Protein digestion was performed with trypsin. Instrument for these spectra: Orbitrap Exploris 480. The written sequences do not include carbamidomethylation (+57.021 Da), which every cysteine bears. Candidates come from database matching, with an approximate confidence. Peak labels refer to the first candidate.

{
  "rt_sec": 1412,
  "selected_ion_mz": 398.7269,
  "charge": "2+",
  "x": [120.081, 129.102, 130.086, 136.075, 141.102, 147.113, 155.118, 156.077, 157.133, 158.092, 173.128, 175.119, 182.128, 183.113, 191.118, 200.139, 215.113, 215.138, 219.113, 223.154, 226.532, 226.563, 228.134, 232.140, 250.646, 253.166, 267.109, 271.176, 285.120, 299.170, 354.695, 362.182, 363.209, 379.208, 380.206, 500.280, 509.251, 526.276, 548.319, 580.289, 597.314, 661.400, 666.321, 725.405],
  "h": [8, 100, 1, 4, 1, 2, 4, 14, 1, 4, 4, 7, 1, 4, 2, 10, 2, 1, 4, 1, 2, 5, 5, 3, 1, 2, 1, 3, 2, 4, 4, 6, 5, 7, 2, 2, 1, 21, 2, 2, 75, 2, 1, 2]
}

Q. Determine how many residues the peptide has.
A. It contains 7 residues.

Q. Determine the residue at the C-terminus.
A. R = arginine.

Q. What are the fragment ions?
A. 175.119 y1; 232.140 y2; 379.208 y3; 526.276 y4; 597.314 y5; 725.405 y6; 363.209 y6²⁺; 200.139 b2; 271.176 b3; 158.092 y1-NH3; 215.113 y2-NH3; 362.182 y3-NH3; 509.251 y4-NH3; 580.289 y5-NH3; 354.695 y6-NH3²⁺; 182.128 b2-H2O; 183.113 b2-NH3; 253.166 b3-H2O; 191.118 internal AF-CO; 219.113 internal AF; 120.081 imm. F

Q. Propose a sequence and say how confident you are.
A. AKAFFGR
Chance of being right: 99%

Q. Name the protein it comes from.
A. DegV family protein (CBS1_01565, A0ABX5QQB1), residues 171 to 177.

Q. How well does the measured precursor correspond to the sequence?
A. Calculation gives m/z 398.7269, hence an error of +0.1 ppm.

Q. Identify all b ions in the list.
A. b2 and b3.

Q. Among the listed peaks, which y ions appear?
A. y1, y2, y3, y4, y5 and y6.